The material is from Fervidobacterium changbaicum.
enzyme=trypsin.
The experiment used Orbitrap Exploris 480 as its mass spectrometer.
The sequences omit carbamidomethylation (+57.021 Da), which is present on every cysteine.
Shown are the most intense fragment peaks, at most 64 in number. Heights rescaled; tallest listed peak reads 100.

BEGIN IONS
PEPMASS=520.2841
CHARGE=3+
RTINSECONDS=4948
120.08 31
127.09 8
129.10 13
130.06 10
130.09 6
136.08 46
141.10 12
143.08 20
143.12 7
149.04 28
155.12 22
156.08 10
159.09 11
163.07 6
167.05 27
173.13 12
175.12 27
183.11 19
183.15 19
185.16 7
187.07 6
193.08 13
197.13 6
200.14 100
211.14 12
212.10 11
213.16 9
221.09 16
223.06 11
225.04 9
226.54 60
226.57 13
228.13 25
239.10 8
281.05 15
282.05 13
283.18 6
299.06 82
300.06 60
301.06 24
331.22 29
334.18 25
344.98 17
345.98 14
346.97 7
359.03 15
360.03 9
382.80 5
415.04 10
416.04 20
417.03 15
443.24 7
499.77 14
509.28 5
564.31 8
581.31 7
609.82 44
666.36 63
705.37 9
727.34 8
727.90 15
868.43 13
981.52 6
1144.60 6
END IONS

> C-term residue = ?
R (arginine).

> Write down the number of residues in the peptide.
12 residues long.

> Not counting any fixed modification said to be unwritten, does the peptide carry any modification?
No, none to report.

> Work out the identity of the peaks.
Y immonium 136.08 | y1 175.12 | a2 200.14 | b2 228.13 | y2 331.22 | internal IGY 334.18 | y6++ 443.24 | y7++ 499.77 | y8++ 581.31 | y9++ 609.82 | y10++ 666.36 | y5-NH3 705.37 | y6-NH3 868.43 | y7-NH3 981.52

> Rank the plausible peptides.
NIIGYLYYIDRR
How sure: very strong, 99%

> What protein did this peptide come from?
DNA polymerase III subunit delta (CBS1_09320, A0AAE5XCS6), residues 289 to 300.

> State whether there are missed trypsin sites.
1, located after R11.

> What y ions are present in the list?
y1, y2, y6, y7, y8, y9 and y10.

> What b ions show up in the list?
b2.